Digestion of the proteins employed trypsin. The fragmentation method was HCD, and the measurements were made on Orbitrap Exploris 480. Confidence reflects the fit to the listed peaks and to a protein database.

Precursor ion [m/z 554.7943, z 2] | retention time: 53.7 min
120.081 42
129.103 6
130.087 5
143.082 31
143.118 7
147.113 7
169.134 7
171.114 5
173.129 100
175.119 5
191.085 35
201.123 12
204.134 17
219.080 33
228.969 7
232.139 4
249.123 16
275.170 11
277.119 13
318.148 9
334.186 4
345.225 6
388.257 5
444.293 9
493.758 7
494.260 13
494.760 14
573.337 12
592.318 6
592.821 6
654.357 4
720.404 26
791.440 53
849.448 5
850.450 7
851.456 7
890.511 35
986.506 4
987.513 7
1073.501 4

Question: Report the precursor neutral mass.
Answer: The m/z less the proton mass (1.00728), all multiplied by 2, is 1107.574 Da.

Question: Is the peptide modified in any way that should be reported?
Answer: No modification to report.

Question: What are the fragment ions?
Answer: 175.119 = y1 +R; 345.225 = y3 +GL; 444.293 = y4 +V; 573.337 = y5 +E; 720.404 = y6 +F; 791.440 = y7 +A; 890.511 = y8 +V; 219.080 = b2 +SM; 318.148 = b3 +V; 191.085 = a2; 143.118 = internal-VA-CO; 171.114 = internal-VA; 249.123 = internal-FE-CO; 277.119 = internal-FE; 120.081 = imm(F)

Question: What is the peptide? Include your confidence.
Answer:
1) SMVAFEVGLR - 99%
Probable second peptide in the scan: SLFEPVHGAAFDIAGK [z=3] - 147.113 = y1; 201.123 = b2; 204.134 = y2; 275.170 = y3; 388.257 = y4; 849.448 = y9; 986.506 = y10